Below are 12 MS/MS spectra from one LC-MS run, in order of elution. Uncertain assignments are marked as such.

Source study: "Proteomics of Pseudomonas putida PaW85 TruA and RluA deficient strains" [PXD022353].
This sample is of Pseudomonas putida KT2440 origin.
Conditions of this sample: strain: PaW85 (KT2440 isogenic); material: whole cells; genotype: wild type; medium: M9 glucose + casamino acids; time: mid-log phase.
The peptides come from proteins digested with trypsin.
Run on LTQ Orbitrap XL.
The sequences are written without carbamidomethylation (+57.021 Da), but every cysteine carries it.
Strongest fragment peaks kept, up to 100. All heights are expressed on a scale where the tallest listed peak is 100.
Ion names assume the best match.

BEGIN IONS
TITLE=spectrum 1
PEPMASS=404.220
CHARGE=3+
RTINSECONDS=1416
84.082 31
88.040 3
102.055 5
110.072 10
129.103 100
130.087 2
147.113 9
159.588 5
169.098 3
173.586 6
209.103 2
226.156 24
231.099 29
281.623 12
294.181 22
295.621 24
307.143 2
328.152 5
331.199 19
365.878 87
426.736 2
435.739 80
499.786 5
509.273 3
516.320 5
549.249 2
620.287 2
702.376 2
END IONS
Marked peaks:
m/z 147.113: y1
m/z 331.199: y3
m/z 516.320: y5
m/z 294.181: y6²⁺
m/z 702.376: y7
m/z 435.739: y9²⁺
m/z 499.786: y10²⁺
m/z 365.878: y11³⁺
m/z 509.273: b5
m/z 129.103: y1-H2O
m/z 130.087: y1-NH3
m/z 426.736: y9-H2O²⁺
m/z 88.040: a1
m/z 84.082: imm(K-NH3)
Peptide: DPKPADAGKPSK - high
Bonds covered: 8 of 11
Taxon: Pseudomonas putida

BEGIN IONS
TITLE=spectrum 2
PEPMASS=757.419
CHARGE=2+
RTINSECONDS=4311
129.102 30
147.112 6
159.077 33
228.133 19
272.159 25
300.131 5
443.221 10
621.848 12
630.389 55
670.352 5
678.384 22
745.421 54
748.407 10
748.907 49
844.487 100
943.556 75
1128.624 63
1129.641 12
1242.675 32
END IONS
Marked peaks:
m/z 147.112: y1
m/z 630.389: y7
m/z 745.421: y8
m/z 844.487: y9
m/z 943.556: y10
m/z 1128.624: y12
m/z 1242.675: y13
m/z 621.848: y13²⁺
m/z 678.384: y14²⁺
m/z 159.077: b2
m/z 272.159: b3
m/z 443.221: b5
m/z 670.352: b7
m/z 129.102: y1-H2O
m/z 748.407: p-H2O²⁺
m/z 748.907: p-NH3²⁺
m/z 228.133: internal LN
m/z 300.131: internal NGQ
Peptide: SALNGQVVDGGAGLKK - high
Bonds covered: 9 of 15
Taxon: Pseudomonas putida

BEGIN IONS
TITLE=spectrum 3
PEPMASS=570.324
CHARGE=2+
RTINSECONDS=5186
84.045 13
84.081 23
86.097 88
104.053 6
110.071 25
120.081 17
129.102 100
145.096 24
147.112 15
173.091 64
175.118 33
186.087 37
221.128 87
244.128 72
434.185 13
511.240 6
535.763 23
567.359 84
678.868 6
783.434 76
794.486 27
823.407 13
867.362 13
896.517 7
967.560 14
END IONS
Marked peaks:
m/z 175.118: y1
m/z 567.359: y5
m/z 783.434: y7
m/z 896.517: y8
m/z 967.560: y9
m/z 173.091: b2
m/z 244.128: b3
m/z 145.096: a2
m/z 84.045: imm(E-H2O)
m/z 86.097: imm(L/I)
Peptide: TAALSEPVPVR - high
Bonds covered: 5 of 10
Taxon: Pseudomonas putida

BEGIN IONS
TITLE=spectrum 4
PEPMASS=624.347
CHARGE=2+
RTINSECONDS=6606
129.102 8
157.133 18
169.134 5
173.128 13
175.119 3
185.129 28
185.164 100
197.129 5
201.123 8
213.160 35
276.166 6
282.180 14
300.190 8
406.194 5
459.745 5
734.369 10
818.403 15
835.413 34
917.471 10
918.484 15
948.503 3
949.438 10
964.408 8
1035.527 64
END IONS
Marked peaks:
m/z 406.194: y4
m/z 734.369: y7
m/z 835.413: y8
m/z 948.503: y9
m/z 1035.527: y10
m/z 213.160: b2
m/z 300.190: b3
m/z 129.102: y1-H2O
m/z 818.403: y8-NH3
m/z 282.180: b3-H2O
m/z 185.164: a2
m/z 173.128: internal IS-CO
m/z 201.123: internal IS
Peptide: VISITTNLGDSK - fairly high
Bonds covered: 5 of 11
Taxon: Pseudomonas putida

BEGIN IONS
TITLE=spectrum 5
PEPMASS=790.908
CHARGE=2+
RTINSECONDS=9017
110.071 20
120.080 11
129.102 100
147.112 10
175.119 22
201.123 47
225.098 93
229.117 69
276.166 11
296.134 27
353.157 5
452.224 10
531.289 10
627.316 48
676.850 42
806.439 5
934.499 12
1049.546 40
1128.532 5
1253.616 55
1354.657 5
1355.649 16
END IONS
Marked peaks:
m/z 175.119: y1
m/z 531.289: y4
m/z 806.439: y6
m/z 934.499: y7
m/z 1049.546: y8
m/z 1253.616: y10
m/z 627.316: y10²⁺
m/z 676.850: y11²⁺
m/z 229.117: b2
m/z 201.123: a2
m/z 120.080: imm(F)
Peptide: DLVGFDQFKEVQR - high
Bonds covered: 7 of 12
Taxon: Pseudomonas putida

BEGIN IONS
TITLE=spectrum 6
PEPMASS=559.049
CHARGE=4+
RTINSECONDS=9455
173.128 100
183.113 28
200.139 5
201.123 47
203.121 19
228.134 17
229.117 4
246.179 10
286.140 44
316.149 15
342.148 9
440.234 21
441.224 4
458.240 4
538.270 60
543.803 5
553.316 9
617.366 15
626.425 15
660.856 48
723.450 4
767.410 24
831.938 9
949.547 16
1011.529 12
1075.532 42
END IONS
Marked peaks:
m/z 246.179: y2
m/z 626.425: y6
m/z 949.547: y9
m/z 543.803: y10²⁺
m/z 660.856: y12²⁺
m/z 767.410: y14²⁺
m/z 831.938: y15²⁺
m/z 228.134: b2
m/z 458.240: b4
m/z 723.450: y7-H2O
m/z 342.148: b3-NH3
m/z 440.234: b4-H2O
m/z 441.224: b4-NH3
m/z 553.316: b5-H2O
m/z 200.139: a2
Peptide: QVMVLENVSFHHADGPLLVK - fairly high
Bonds covered: 9 of 19
Taxon: Pseudomonas putida

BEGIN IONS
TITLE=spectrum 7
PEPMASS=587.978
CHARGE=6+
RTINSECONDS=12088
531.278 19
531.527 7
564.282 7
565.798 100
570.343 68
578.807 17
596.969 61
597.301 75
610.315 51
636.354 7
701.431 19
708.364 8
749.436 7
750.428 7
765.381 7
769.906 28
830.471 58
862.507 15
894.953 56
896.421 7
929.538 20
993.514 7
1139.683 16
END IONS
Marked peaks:
m/z 701.431: y6
m/z 830.471: y7
m/z 929.538: y8
m/z 1139.683: y10
m/z 570.343: y10²⁺
m/z 769.906: y13²⁺
m/z 894.953: b15²⁺
m/z 596.969: b15³⁺
m/z 597.301: b15³⁺+i
Peptide: ALKRPENFVGMHFFNPVHMMPLVEVIRGEK - low

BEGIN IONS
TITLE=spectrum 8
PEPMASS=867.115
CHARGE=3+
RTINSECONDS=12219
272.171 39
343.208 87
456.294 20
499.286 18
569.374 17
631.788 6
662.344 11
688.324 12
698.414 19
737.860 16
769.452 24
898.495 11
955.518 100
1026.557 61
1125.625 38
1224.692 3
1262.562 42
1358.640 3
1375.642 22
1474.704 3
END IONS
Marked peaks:
m/z 272.171: y2
m/z 343.208: y3
m/z 456.294: y4
m/z 569.374: y5
m/z 698.414: y6
m/z 769.452: y7
m/z 898.495: y8
m/z 955.518: y9
m/z 1026.557: y10
m/z 1125.625: y11
m/z 1224.692: y12
m/z 499.286: b5
m/z 662.344: b6
m/z 1262.562: b11
m/z 1375.642: b12
m/z 1474.704: b13
Peptide: IATNVYNQNDELVVAGEAEILAPR - high
Bonds covered: 14 of 23
Taxon: Pseudomonas putida

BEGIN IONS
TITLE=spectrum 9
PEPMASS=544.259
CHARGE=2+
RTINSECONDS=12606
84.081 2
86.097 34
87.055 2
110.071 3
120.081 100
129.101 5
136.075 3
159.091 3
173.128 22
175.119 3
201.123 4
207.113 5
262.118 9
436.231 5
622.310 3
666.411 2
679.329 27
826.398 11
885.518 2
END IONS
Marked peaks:
m/z 175.119: y1
m/z 436.231: y3
m/z 622.310: y4
m/z 679.329: y5
m/z 826.398: y6
m/z 262.118: b3
m/z 87.055: a2
m/z 120.081: imm(F)
m/z 159.091: imm(W)
Peptide: GGFFGWFNR - high
Bonds covered: 5 of 8
Taxon: Pseudomonas putida

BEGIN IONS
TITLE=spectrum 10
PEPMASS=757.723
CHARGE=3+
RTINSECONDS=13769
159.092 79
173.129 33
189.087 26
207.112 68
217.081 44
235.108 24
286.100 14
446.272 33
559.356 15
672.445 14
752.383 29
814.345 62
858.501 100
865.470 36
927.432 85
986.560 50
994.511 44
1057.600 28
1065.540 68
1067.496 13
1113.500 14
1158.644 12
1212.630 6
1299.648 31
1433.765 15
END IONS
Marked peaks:
m/z 446.272: y4
m/z 559.356: y5
m/z 672.445: y6
m/z 858.501: y8
m/z 986.560: y9
m/z 1057.600: y10
m/z 1158.644: y11
m/z 814.345: b9
m/z 927.432: b10
m/z 1113.500: b11
m/z 159.092: imm(W)
Peptide: DGYGHAAAALWTAQGELLALSR - fairly high
Bonds covered: 9 of 21
Taxon: Pseudomonas putida
Probable second peptide in the scan: SESFAELFEESLK [z=2] - b2 217.081, y6 752.383, y7 865.470, y8 994.511, y9 1065.540, y11 1299.648

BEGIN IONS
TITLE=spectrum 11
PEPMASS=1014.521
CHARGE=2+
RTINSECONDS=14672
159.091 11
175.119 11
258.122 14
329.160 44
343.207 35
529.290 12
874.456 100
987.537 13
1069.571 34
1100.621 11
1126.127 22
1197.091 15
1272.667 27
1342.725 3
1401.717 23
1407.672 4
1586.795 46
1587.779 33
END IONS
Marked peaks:
m/z 175.119: y1
m/z 343.207: y3
m/z 529.290: y4
m/z 874.456: y7
m/z 987.537: y8
m/z 1100.621: y9
m/z 1272.667: y11
m/z 1401.717: y12
m/z 1586.795: y14
m/z 258.122: b2
m/z 329.160: b3
m/z 159.091: imm(W)
Peptide: WAALGQEGDLLPFTWPAR - high
Bonds covered: 11 of 17
Taxon: Pseudomonas putida

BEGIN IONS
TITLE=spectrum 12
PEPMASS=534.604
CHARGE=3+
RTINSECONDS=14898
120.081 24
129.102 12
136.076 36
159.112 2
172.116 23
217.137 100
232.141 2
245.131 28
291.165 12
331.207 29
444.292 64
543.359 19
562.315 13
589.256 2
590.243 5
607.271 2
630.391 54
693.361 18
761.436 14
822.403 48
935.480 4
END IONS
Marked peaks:
m/z 232.141: y2
m/z 331.207: y3
m/z 444.292: y4
m/z 543.359: y5
m/z 630.391: y6
m/z 761.436: y7
m/z 607.271: b5
m/z 589.256: b5-H2O
m/z 590.243: b5-NH3
m/z 136.076: imm(Y)
Peptide: QSYLDYAMSVIVGR - high
Bonds covered: 7 of 13
Taxon: Pseudomonas putida